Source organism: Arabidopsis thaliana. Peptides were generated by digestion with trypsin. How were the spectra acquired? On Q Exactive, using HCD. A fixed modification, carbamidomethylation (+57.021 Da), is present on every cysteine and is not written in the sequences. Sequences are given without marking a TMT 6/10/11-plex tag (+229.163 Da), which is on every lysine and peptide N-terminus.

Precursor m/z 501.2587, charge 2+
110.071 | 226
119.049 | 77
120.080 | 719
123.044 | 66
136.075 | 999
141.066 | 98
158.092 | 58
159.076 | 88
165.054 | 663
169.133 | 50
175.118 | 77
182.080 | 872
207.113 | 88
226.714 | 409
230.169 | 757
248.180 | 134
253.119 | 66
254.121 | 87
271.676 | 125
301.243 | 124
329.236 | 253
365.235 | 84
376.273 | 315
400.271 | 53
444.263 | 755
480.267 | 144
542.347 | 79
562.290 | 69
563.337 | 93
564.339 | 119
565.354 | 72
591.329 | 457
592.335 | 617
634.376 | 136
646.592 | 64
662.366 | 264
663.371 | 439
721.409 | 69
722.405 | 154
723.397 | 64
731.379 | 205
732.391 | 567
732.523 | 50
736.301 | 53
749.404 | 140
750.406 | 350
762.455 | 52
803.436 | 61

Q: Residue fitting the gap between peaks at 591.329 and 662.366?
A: The two peaks differ by 71.037; this matches alanine (A), residue mass 71.037.

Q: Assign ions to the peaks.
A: 182.08 y_1 +Y; 253.12 y_2 +A; 329.24 b_1 +V; 444.26 b_2 +D; 591.33 b_3 +F; 662.37 b_4 +A; 749.40 b_5 +S; 731.38 b_5-H2O; 301.24 a_1; 563.34 a_3; 634.38 a_4; 721.41 a_5; 141.07 int AS-H2O; 159.08 int AS; 120.08 immonium F; 136.08 immonium Y; 230.17 cleaved tag

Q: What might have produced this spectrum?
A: VDFASAY
Match confidence: 99%

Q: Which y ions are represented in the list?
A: y1 and y2.

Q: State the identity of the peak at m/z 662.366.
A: The peak at m/z 662.366 comes from b_4, that is, the first 4 residues (VDFA), charge 1+.